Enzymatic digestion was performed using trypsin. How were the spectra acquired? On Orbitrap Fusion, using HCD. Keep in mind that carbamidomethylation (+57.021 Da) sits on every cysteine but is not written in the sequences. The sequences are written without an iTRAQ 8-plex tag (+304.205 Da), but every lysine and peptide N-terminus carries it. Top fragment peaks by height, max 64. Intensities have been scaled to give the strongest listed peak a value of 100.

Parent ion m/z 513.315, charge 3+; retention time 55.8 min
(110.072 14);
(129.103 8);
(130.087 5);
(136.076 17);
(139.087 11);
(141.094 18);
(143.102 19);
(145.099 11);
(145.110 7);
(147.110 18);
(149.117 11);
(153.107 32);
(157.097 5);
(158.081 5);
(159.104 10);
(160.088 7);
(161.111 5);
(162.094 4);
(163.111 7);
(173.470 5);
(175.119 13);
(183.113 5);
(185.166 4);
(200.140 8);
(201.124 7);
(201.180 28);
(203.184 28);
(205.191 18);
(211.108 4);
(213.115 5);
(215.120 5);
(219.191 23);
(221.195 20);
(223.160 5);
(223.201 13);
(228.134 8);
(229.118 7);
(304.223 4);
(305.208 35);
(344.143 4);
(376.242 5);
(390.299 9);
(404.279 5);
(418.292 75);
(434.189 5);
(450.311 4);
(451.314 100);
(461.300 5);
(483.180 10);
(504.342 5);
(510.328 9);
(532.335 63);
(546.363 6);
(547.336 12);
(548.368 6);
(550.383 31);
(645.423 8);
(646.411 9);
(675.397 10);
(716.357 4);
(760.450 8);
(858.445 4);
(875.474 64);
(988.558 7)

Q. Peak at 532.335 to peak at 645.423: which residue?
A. The gap equals 113.088 and corresponds to leucine or isoleucine (L/I), which has a residue mass of 113.084.

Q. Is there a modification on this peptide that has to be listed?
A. The answer is no.

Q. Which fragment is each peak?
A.
int(NI-CO): 200.14
int(ID-CO): 201.12
int(NI): 228.13
int(ID): 229.12
int(IDD): 344.14
a1+: 390.30
b1+: 418.29
y1+: 451.31
a2+: 504.34
b2+: 532.34
y2+: 550.38
b3+: 645.42
b4+: 760.45
b5-NH3+: 858.45
b5+: 875.47
b6+: 988.56

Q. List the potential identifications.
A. INIDDLVK [almost certain]